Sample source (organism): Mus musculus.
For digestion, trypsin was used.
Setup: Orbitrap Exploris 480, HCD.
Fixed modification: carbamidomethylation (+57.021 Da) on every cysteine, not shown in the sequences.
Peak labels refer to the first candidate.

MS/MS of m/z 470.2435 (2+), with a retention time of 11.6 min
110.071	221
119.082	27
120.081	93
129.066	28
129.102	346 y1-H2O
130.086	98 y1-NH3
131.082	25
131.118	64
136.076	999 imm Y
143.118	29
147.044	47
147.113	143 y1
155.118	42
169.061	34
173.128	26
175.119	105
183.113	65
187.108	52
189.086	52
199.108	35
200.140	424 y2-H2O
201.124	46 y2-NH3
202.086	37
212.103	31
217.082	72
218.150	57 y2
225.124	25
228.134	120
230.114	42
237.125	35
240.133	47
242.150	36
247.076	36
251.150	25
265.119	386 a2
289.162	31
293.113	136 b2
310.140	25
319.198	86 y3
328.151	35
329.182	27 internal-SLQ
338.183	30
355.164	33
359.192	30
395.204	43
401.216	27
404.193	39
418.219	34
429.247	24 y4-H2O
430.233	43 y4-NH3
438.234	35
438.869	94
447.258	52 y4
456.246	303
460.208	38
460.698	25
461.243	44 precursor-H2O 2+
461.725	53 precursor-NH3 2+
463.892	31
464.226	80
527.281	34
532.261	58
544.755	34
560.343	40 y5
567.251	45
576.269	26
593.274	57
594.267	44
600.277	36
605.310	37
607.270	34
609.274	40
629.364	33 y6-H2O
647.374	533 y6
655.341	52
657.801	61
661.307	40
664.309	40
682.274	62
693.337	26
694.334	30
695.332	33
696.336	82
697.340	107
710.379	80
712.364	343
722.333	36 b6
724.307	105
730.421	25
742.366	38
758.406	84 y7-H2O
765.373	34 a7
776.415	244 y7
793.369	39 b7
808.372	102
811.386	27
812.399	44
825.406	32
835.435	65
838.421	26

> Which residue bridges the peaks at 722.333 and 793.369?
It works out to 71.036, which fits alanine (A) (residue mass 71.037).

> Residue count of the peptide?
8 residues long.

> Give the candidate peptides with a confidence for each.
YESLQTAK, probability 0.99

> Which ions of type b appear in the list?
b2, b6 and b7.